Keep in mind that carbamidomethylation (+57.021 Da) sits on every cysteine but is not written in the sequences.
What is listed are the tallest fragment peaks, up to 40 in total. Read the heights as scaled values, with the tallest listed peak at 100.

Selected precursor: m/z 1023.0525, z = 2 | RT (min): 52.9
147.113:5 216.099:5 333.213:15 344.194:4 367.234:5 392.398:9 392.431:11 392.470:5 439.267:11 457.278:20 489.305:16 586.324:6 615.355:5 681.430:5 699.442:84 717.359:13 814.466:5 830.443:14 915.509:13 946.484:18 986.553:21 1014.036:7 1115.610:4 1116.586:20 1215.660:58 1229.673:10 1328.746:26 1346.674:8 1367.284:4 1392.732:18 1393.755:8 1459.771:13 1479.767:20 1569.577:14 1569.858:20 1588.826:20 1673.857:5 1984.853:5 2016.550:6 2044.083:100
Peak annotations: y1 = 147.113, y3 = 333.213, y5 = 489.305, y7 = 699.442, y8 = 814.466, y9 = 915.509, y10 = 986.553, y12 = 1215.660, y13 = 1328.746, y14 = 1459.771, y15 = 1588.826, b2 = 216.099, b3 = 344.194, b4 = 457.278, b5 = 586.324, b6 = 717.359, b7 = 830.443, b12 = 1346.674, y7-H2O = 681.430, b4-H2O = 439.267, internal PIGV = 367.234
Top hit: TNKLEMITQATDPIGVSVK, almost certain
Molecular formula: C88H153N23O30S
Precursor mass error: +1.5 ppm
Intensity explained: 56%
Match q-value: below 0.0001
Protein match: SpoIIE family protein phosphatase (FUT82_07455, A0A0B7GYD6)
Residues: 451-469
Neutral mass: 2044.090 Da
Residues the ladder does not order: T1-N2, T8-Q9, P13-I14, G15-V16, S17-V18

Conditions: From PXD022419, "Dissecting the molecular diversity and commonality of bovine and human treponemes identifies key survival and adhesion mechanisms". The sample: organism: Treponema phagedenis; material: cell pellet. enzyme=trypsin. These spectra were measured on Q Exactive.